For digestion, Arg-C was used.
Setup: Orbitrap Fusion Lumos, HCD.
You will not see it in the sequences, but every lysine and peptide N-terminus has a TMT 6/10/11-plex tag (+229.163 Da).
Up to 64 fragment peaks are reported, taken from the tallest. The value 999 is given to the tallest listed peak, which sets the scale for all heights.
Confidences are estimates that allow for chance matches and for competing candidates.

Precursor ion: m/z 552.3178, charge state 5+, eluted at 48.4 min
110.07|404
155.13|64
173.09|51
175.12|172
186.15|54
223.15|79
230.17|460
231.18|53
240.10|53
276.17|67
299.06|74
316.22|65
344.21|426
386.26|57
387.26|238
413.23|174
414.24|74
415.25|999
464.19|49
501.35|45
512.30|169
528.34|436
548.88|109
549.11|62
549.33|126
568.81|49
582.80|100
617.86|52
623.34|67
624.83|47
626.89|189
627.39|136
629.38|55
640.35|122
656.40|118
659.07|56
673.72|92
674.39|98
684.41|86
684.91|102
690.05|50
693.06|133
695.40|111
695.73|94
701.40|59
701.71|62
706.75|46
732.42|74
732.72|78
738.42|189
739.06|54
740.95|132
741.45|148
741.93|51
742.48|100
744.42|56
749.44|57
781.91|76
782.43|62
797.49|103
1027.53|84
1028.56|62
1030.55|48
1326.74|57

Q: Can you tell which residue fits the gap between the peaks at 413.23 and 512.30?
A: Difference 99.07, in line with valine (V) (residue mass 99.07).

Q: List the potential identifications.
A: NALQQENHIIDGVKVQVHTR, very high, 99%

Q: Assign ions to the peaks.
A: imm. H = 110.07 | y1+ = 175.12 | whole tag = 230.17 | a1+ = 316.22 | b1+ = 344.21 | a2+ = 387.26 | y3+ = 413.23 | b2+ = 415.25 | y4+ = 512.30 | b3+ = 528.34 | b8++ = 582.80 | y5-NH3+ = 623.34 | y9++ = 626.89 | y5+ = 640.35 | b4+ = 656.40 | b14+++ = 673.72 | y10++ = 684.41 | y10++ iso1 = 684.91 | y16+++ = 701.40 | b15+++ = 706.75 | y11-NH3++ = 732.42 | y11++ = 740.95 | y11++ iso1 = 741.45 | b16+++ = 749.44 | b12++ = 781.91 | y12++ = 797.49 | b7+ = 1027.53

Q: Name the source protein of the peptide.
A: SRA stem-loop-interacting RNA-binding protein, mitochondrial (SLIRP, Q9GZT3, Homo sapiens), residues 75 to 94.

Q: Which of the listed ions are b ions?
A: b1, b2, b3, b4, b7, b8, b12, b14, b15 and b16.